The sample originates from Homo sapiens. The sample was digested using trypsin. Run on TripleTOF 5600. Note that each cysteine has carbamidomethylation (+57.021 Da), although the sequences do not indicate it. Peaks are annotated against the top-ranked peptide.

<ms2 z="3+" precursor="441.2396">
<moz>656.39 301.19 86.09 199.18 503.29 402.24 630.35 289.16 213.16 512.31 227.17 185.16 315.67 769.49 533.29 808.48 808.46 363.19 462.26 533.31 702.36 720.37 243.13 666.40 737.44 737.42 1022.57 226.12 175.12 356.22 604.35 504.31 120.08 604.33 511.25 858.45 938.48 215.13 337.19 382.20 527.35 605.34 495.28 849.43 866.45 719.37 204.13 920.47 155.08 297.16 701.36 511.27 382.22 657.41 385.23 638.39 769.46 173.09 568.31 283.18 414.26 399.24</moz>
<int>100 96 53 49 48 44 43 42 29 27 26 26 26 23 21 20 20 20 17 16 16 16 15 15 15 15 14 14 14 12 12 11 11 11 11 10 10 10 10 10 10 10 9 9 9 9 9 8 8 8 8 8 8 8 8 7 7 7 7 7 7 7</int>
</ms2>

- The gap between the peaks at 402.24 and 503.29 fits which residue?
  Here the gap is 101.05, a match for threonine (T) with its residue mass of 101.05.

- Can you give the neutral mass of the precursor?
  It comes to 1320.697 Da, via (m/z − 1.00728) × 3.

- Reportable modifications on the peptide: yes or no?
  None to report.

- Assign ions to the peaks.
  {"y(1)": 175.12, "y(3)": 289.16, "y(4)": 402.24, "y(5)": 503.29, "y(7)": 719.37, "y(8)": 866.45, "b(2)": 213.16, "b(9)": 920.47, "y(7)-H2O": 701.36, "y(10)-NH3 2+": 511.25, "a(2)": 185.16, "imm L/I": 86.09, "imm F": 120.08}

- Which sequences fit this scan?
  * VLATAFDTTLGGR - confident, 99%

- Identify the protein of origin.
  Heat shock 70 kDa protein 4 (HSPA4, P34932), residues 222 to 234.

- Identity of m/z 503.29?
  Peak at m/z 503.29, assigned y(5): the last 5 residues (TLGGR), charge 1+.

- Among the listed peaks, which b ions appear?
  b2 and b9.

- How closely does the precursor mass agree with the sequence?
  A theoretical m/z of 441.2419 puts the error at -5.1 ppm.